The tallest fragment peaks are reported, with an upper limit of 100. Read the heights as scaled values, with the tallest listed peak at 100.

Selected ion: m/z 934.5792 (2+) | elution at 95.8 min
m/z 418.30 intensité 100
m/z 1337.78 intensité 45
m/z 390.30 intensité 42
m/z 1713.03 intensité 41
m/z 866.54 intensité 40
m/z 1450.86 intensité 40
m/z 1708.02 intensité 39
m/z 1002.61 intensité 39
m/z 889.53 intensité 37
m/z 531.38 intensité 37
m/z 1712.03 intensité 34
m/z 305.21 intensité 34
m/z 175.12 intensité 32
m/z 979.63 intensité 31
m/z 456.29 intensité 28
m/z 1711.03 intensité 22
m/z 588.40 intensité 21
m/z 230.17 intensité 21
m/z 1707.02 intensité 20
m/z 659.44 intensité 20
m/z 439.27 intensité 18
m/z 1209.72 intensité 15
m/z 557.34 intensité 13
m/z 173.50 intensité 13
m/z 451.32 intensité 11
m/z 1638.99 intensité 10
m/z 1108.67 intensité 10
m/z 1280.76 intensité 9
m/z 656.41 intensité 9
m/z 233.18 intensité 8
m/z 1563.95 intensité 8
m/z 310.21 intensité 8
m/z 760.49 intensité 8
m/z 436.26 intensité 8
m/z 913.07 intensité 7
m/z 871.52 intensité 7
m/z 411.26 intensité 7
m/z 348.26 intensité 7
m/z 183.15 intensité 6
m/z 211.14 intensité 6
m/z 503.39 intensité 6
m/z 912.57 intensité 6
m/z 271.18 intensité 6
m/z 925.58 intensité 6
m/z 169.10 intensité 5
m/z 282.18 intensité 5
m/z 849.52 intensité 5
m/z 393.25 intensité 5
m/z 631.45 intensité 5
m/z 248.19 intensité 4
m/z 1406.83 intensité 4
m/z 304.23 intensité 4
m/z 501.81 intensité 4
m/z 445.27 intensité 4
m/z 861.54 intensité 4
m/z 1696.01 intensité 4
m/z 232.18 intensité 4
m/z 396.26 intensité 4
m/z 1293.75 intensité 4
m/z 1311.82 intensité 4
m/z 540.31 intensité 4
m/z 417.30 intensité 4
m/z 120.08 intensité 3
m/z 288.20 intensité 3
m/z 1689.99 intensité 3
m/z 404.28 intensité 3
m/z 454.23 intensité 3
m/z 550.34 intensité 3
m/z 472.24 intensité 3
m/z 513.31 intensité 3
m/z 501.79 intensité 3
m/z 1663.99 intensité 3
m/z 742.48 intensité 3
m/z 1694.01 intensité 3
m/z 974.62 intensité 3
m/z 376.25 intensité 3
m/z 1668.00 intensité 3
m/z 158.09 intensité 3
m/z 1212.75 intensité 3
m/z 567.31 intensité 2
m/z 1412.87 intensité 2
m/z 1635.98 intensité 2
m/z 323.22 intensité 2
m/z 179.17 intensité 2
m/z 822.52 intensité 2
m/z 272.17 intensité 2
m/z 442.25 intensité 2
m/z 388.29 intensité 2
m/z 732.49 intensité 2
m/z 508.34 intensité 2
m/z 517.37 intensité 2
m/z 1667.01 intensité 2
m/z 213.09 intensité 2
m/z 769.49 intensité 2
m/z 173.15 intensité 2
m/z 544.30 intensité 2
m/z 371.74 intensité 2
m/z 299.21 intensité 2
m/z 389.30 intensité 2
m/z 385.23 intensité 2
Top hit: [TMTpro]-LLGATELPIVTPALR (almost certain, 99%)
Modifications: a TMTpro tag on the N-terminus
Calculated mass: 1867.1467 Da
Explained intensity: 66%
Observed mass: 1867.144 Da
Ions assigned:
m/z 158.09: y1-NH3
m/z 169.10: PA internal
m/z 175.12: y1
m/z 183.15: LP-CO internal
m/z 211.14: LP internal
m/z 271.18: y2-NH3
m/z 282.18: PAL internal
m/z 288.20: y2
m/z 305.21: whole tag
m/z 310.21: PIV internal
m/z 390.30: a1
m/z 411.26: PIVT internal
m/z 418.30: b1
m/z 439.27: y4-NH3
m/z 456.29: y4
m/z 503.39: a2
m/z 531.38: b2
m/z 540.31: y5-NH3
m/z 557.34: y5
m/z 588.40: b3
m/z 631.45: a4
m/z 656.41: y6
m/z 659.44: b4
m/z 732.49: a5
m/z 742.48: b5-H2O
m/z 760.49: b5
m/z 769.49: y7
m/z 849.52: y8-NH3
m/z 861.54: a6
m/z 866.54: y8
m/z 871.52: b6-H2O
m/z 889.53: b6
m/z 925.58: parent-H2O++
m/z 974.62: a7
m/z 979.63: y9
m/z 1002.61: b7
m/z 1108.67: y10
m/z 1209.72: y11
m/z 1212.75: b9
m/z 1280.76: y12
m/z 1311.82: b10
m/z 1337.78: y13
m/z 1412.87: b11
m/z 1450.86: y14

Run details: organism=Rattus norvegicus. Recorded for this sample: material: whole brain. Proteins were subjected to digestion with trypsin. Setup: Orbitrap Fusion, HCD.